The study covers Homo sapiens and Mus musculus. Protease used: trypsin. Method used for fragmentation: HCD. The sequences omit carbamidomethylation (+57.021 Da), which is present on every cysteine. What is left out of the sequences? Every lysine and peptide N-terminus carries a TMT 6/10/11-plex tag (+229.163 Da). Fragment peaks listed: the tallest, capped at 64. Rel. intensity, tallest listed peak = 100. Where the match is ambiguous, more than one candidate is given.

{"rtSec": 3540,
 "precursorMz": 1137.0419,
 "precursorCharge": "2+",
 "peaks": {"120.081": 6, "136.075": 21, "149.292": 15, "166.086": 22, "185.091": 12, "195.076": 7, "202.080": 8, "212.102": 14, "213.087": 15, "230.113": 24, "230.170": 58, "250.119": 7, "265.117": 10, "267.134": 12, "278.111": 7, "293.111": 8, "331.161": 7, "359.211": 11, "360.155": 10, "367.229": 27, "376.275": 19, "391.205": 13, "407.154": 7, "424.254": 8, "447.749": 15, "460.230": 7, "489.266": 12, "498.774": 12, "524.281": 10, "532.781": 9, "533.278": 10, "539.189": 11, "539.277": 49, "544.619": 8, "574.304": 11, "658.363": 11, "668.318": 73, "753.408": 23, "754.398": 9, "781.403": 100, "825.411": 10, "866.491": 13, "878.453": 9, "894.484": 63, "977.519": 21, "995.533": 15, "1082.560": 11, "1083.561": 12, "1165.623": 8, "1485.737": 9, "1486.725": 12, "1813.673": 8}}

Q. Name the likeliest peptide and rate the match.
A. HGDEIITSTTSNYETQTF, probability 0.99

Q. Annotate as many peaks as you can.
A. 120.081 Imm-F, 136.075 Imm-Y, 166.086 y1, 202.080 SN internal, 212.102 TQ-H2O internal, 230.113 TQ internal, 230.170 intact tag, 250.119 NY-CO internal, 265.117 YE-CO internal, 267.134 y2, 278.111 NY internal, 293.111 YE internal, 331.161 TQT internal, 367.229 b1, 407.154 NYE internal, 424.254 b2, 539.277 b3, 668.318 b4, 753.408 a5, 781.403 b5, 866.491 a6, 894.484 b6, 977.519 b7-H2O, 995.533 b7, 1082.560 b8, 1083.561 b8 isotope, 1485.737 b12

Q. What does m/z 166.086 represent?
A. m/z 166.086 = y1; the last residue (F), charge 1+.